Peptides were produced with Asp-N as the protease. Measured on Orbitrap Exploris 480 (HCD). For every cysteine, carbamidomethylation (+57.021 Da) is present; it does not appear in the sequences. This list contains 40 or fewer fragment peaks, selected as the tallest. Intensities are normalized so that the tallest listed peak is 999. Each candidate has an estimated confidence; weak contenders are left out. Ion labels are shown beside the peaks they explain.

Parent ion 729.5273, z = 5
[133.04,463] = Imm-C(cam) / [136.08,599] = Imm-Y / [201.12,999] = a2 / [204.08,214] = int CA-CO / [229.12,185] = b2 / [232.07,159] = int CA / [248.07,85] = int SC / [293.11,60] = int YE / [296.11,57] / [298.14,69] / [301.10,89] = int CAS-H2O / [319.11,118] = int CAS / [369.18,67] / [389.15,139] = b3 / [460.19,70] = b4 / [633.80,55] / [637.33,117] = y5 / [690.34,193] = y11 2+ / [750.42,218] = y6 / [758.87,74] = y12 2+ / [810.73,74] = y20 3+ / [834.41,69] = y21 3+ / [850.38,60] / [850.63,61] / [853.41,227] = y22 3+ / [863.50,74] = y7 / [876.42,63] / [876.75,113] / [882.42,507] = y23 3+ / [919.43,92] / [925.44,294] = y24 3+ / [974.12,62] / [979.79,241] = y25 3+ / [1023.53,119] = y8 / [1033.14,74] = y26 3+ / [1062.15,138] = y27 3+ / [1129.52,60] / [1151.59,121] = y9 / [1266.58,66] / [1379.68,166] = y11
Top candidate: DLCASCYESGATTTRHTTDHPMQCILTRVDF [0.99]
Mods: only the fixed ones
Formula: C150H235N45O53S4
Calculated monoisotopic mass: 3642.5960 Da
Precursor mass error: +1.1 ppm
Bond coverage: 17 of 30
Neutral mass: 3642.600 Da
Order not fixed by the main ion series: D1-L2, T12-D19, P21-M22, T27-F31